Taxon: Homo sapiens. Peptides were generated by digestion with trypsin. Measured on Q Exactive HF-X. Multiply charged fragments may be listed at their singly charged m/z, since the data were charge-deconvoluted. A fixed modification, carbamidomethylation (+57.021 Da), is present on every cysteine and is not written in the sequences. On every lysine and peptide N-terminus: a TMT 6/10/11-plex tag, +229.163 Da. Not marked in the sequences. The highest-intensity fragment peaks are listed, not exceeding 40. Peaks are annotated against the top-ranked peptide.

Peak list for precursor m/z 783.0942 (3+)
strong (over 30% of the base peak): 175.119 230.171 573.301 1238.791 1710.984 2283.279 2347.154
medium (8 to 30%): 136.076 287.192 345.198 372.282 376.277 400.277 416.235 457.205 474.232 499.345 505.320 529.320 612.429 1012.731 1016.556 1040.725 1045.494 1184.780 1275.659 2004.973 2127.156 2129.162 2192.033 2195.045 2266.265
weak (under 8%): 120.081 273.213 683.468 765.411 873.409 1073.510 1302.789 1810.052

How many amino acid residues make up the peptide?
Its length is 18 residues.

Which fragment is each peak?
y1: 175.119
cleaved tag: 230.171
b1: 287.192
a2: 372.282
b2: 400.277
y4-17: 457.205
y4: 474.232
b3: 499.345
y5: 573.301
b4: 612.429
b5: 683.468
y8: 873.409
a6: 1012.731
b6: 1040.725
y10: 1045.494
b8-64: 1238.791
b8: 1302.789
b13-64: 1710.984
b14-64: 1810.052

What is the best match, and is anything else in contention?
GLVIAKM[+15.9949]DATANDVPSDR (confidence 99%)

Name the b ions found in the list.
b1, b2, b3, b4, b5, b6 and b8.